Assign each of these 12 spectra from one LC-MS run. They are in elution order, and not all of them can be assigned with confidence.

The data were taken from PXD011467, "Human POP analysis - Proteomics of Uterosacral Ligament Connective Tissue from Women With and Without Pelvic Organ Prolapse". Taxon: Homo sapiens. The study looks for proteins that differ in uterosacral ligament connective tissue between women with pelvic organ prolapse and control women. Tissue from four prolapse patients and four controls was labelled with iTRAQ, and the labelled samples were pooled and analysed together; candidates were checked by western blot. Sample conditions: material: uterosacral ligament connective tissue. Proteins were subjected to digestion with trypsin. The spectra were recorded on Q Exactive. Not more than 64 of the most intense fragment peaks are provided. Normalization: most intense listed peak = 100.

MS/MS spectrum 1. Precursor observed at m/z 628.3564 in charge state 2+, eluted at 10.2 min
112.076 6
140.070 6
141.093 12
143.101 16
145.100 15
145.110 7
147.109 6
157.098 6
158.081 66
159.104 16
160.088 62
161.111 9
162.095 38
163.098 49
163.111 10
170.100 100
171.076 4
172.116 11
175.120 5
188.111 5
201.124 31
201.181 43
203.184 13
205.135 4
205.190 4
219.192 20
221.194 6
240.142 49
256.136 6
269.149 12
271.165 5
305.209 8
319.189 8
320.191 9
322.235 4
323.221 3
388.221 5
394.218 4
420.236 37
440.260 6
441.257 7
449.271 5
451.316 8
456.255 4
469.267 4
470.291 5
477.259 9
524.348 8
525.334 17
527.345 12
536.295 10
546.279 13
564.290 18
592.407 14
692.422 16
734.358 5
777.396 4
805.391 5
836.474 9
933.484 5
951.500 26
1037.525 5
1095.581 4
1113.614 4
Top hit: (itraq8)-DGSP(ox)GAK(itraq8)
Match confidence: 40%
Not ruled out: none of these (confidence 60%)
Ions assigned: 305.209 = whole tag, 420.236 = b1, 451.316 = y1, 477.259 = b2, 536.295 = a3, 546.279 = b3-H2O, 564.290 = b3, 692.422 = y4, 734.358 = b5, 777.396 = a6, 805.391 = b6, 836.474 = y6

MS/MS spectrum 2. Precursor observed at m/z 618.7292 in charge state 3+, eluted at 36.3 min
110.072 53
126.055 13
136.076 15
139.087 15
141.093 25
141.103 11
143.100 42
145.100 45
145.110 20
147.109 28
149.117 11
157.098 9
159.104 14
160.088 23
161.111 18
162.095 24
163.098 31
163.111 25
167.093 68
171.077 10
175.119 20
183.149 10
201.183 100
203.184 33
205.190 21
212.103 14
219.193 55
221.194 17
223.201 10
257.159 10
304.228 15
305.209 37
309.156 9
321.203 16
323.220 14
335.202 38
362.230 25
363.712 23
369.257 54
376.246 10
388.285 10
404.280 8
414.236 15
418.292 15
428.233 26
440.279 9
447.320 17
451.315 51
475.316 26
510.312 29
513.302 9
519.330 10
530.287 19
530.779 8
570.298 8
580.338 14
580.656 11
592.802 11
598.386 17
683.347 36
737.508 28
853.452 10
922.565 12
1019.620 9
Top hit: (itraq8)-K(itraq8)PPPNLFK(itraq8) isolated at M+1
Match confidence: 70%
Not ruled out: none of these (confidence 30%)
Ions assigned: 369.257 = b1(2+), 451.315 = y1, 510.312 = y6(2+), 598.386 = y2, 737.508 = b1, 922.565 = y5, 1019.620 = y6

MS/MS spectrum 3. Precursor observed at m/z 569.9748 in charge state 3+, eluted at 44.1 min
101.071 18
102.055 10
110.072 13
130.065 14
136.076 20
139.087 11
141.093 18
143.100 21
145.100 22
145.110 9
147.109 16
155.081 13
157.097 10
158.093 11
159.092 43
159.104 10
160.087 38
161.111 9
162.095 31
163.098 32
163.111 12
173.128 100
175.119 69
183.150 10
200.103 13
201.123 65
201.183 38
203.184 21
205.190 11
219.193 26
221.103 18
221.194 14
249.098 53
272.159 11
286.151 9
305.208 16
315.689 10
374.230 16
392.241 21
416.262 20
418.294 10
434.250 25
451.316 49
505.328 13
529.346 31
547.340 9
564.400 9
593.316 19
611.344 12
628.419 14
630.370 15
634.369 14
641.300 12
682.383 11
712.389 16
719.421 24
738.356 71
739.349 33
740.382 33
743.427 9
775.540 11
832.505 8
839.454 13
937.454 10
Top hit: (itraq8)-SLEGSDDAVLLQR isolated at M+1
Match confidence: 85%
Not ruled out: none of these (confidence 15%)
Ions assigned: 101.071 = imm(Q), 102.055 = imm(E), 158.093 = y1-NH3, 175.119 = y1, 286.151 = y2-NH3, 392.241 = b1, 416.262 = y3, 505.328 = b2, 529.346 = y4, 628.419 = y5, 634.369 = b3

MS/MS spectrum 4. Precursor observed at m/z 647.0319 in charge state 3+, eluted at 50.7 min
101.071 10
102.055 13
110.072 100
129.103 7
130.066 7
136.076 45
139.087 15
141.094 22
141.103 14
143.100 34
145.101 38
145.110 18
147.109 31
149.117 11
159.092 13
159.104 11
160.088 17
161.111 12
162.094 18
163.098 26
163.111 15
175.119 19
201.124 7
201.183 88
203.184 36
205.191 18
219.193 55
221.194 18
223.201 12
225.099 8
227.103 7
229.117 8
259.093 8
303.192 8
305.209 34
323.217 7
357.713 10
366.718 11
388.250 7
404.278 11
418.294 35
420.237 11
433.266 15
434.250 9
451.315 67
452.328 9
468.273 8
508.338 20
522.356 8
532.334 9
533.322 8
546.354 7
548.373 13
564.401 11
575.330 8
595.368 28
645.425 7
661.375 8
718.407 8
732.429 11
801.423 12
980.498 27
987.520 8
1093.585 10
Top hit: (itraq8)-INEGFDLLHSGK(itraq8) isolated at M+1
Match confidence: 99%
Not ruled out: -
Ions assigned: 102.055 = imm(E), 110.072 = imm(H), 305.209 = whole tag, 357.713 = y4-H2O(2+), 366.718 = y4(2+), 418.294 = b1, 451.315 = y1, 508.338 = y2, 532.334 = b2, 595.368 = y3, 661.375 = b3, 718.407 = b4, 732.429 = y4, 980.498 = b6, 1093.585 = b7

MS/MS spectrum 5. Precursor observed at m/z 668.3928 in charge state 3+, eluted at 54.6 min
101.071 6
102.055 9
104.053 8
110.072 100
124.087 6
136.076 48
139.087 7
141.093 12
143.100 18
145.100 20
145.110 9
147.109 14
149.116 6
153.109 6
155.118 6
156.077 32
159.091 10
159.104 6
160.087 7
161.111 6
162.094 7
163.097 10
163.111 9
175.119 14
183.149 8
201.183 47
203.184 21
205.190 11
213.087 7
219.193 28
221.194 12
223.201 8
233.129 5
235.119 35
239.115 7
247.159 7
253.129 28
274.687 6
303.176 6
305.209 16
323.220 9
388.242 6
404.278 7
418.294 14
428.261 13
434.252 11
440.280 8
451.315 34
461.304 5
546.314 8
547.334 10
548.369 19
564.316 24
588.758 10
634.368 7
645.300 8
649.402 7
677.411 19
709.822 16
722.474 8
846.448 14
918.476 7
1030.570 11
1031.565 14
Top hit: (itraq8)-ELSPDIAHLASLK(itraq8) isolated at M+1
Match confidence: 60%
Not ruled out: none of these (confidence 40%)
Ions assigned: 102.055 = imm(E), 110.072 = imm(H), 305.209 = whole tag, 434.252 = b1, 451.315 = y1, 547.334 = b2, 634.368 = b3, 722.474 = y4, 846.448 = b5, 1030.570 = b7, 1031.565 = b7 M+1

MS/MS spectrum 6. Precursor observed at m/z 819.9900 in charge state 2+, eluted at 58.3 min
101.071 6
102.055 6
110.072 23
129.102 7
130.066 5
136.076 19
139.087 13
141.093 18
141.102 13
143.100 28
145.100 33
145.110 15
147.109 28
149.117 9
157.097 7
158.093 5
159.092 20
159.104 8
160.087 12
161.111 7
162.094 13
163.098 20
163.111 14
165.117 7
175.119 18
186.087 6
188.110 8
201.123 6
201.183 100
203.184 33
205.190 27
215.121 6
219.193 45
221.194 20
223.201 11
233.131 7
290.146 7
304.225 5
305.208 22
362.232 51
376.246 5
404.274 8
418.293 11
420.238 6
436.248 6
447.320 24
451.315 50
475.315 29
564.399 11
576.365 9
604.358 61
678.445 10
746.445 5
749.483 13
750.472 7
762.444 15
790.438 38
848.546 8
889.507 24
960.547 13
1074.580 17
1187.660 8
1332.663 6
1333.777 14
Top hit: (itraq8)-GLEWVANIK(itraq8) isolated at M+1
Match confidence: 99%
Not ruled out: -
Ions assigned: 102.055 = imm(E), 159.092 = imm(W), 305.208 = whole tag, 362.232 = b1, 447.320 = a2, 451.315 = y1, 475.315 = b2, 564.399 = y2, 576.365 = a3, 604.358 = b3, 678.445 = y3, 749.483 = y4, 762.444 = a4, 790.438 = b4, 848.546 = y5, 889.507 = b5, 960.547 = b6, 1074.580 = b7, 1187.660 = b8

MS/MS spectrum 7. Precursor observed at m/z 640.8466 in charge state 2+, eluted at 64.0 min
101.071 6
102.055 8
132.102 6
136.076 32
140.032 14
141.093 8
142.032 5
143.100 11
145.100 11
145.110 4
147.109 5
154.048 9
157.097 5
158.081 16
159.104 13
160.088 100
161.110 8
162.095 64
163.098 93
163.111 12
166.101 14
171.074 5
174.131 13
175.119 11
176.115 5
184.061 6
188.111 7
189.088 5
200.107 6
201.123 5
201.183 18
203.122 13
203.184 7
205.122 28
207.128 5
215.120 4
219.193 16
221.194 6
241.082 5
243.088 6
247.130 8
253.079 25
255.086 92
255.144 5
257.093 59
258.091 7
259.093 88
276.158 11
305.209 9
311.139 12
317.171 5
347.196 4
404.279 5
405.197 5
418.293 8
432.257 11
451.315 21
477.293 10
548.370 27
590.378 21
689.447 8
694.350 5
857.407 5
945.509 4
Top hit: (itraq8)-TALVESEDL
Match confidence: 50%
Not ruled out: none of these (confidence 50%)
Ions assigned: 102.055 = imm(E), 132.102 = y1, 247.130 = y2, 305.209 = whole tag, 477.293 = b2, 590.378 = b3, 689.447 = b4

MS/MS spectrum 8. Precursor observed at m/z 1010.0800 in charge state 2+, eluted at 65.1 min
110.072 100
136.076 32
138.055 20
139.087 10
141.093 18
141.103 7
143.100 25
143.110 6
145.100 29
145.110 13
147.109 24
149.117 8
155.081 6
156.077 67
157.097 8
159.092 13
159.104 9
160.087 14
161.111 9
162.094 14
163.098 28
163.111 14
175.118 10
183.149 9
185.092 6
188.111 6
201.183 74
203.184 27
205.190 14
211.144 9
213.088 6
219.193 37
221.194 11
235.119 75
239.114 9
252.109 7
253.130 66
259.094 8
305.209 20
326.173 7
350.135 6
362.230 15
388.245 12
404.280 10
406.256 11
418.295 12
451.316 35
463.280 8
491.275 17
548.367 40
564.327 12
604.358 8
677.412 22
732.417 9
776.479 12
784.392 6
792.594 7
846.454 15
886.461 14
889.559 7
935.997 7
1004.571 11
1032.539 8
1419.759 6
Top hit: (itraq8)-GELQNWPDLLPK(itraq8) isolated at M+1
Match confidence: 90%
Not ruled out: -
Ions assigned: 159.092 = imm(W), 305.209 = whole tag, 362.230 = b1, 451.316 = y1, 463.280 = a2, 491.275 = b2, 548.367 = y2, 604.358 = b3, 732.417 = b4, 846.454 = b5, 889.559 = y5, 1032.539 = b6

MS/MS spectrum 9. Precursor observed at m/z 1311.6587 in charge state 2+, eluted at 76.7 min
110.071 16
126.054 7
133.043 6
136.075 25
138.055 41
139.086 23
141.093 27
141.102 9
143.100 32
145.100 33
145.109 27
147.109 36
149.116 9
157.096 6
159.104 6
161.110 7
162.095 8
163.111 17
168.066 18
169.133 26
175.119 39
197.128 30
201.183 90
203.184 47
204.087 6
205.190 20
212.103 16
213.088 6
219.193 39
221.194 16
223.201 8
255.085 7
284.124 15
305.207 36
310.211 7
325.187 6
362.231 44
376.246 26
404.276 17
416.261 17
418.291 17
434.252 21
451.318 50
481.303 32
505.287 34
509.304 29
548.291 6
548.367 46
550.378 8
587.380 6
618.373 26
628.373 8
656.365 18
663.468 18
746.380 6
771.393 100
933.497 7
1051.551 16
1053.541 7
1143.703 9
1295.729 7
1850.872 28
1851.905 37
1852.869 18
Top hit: (itraq8)-GFFDPNTEENLTYLQLMER isolated at M+1
Match confidence: 60%
Not ruled out: none of these (confidence 40%)
Ions assigned: 136.075 = imm(Y), 175.119 = y1, 362.231 = b1, 481.303 = a2, 509.304 = b2, 548.291 = y4, 628.373 = a3, 656.365 = b3, 771.393 = b4, 1053.541 = y8, 1850.872 = y15

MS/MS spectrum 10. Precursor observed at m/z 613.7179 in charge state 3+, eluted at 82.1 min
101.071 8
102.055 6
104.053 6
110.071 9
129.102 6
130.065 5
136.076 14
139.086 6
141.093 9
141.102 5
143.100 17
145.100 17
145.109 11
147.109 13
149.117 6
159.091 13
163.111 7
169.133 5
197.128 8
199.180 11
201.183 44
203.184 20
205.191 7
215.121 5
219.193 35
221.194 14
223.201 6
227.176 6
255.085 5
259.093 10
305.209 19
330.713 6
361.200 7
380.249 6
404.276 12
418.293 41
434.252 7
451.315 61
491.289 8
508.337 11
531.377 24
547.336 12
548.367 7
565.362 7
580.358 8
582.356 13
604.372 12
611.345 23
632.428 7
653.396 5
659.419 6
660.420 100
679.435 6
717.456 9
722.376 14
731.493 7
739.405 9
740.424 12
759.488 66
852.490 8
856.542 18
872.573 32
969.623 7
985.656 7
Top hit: (itraq8)-LLEVIILQC(cam)K(itraq8) isolated at M+2
Match confidence: 99%
Not ruled out: -
Ions assigned: 101.071 = imm(Q), 102.055 = imm(E), 199.180 = int(II-CO), 227.176 = int(II), 305.209 = whole tag, 418.293 = b1, 451.315 = y1, 531.377 = b2, 611.345 = y2, 632.428 = a3, 660.420 = b3, 722.376 = y3-NH3, 731.493 = a4, 739.405 = y3, 759.488 = b4, 852.490 = y4, 872.573 = b5, 985.656 = b6

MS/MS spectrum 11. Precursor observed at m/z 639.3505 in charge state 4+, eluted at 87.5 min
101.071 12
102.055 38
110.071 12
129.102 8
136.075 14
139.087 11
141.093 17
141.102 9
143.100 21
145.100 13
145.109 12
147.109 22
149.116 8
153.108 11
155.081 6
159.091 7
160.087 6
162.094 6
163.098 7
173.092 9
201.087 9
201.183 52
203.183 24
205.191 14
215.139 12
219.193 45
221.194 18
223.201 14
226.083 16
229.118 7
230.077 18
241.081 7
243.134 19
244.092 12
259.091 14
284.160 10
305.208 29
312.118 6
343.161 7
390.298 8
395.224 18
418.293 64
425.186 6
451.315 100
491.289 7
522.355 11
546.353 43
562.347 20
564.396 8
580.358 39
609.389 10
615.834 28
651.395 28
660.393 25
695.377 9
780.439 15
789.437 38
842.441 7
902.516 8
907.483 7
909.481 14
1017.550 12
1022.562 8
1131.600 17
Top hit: (itraq8)-LQNELDNVSTLLEEAEK(itraq8) isolated at M+1
Match confidence: 99%
Not ruled out: -
Ions assigned: 101.071 = imm(Q), 102.055 = imm(E), 343.161 = int(LDN), 390.298 = a1, 418.293 = b1, 451.315 = y1, 546.353 = b2, 562.347 = y2-H2O, 580.358 = y2, 651.395 = y3, 660.393 = b3, 780.439 = y4, 789.437 = b4, 902.516 = b5, 909.481 = y5, 1017.550 = b6, 1022.562 = y6, 1131.600 = b7

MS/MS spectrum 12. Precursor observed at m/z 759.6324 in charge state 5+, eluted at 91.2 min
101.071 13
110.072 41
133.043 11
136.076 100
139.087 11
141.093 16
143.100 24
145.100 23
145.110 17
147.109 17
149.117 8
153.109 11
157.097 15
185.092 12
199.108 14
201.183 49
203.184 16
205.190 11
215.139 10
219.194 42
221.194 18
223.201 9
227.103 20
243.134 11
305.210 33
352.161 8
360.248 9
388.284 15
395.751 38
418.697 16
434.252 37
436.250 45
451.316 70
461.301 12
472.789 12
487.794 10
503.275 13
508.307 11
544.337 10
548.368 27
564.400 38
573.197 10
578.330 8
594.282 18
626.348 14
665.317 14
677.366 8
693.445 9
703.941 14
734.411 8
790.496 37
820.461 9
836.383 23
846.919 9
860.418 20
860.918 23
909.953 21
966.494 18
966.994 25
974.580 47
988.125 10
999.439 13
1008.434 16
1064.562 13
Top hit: (itraq8)-EC(cam)ANGYLELLDHVLLTLQK(itraq8)PSPELK(itraq8) isolated at M+1
Match confidence: 98%
Not ruled out: -
Ions assigned: 101.071 = imm(Q), 110.072 = imm(H), 133.043 = imm(C(cam)), 136.076 = imm(Y), 157.097 = int(PS-CO), 185.092 = int(PS), 199.108 = int(PE-CO), 215.139 = int(LT), 227.103 = int(PE), 243.134 = int(LE), 305.210 = whole tag, 352.161 = int(DHV), 395.751 = y4(2+), 434.252 = b1, 451.316 = y1, 487.794 = y6(2+), 564.400 = y2, 594.282 = b2, 665.317 = b3, 693.445 = y3, 703.941 = y7(2+), 790.496 = y4, 836.383 = b5, 860.418 = b12(2+), 860.918 = b12(2+) M+1, 909.953 = b13(2+), 966.494 = b14(2+), 966.994 = b14(2+) M+1, 974.580 = y6, 988.125 = y12(2+), 999.439 = b6, 1064.562 = b16-H2O(2+)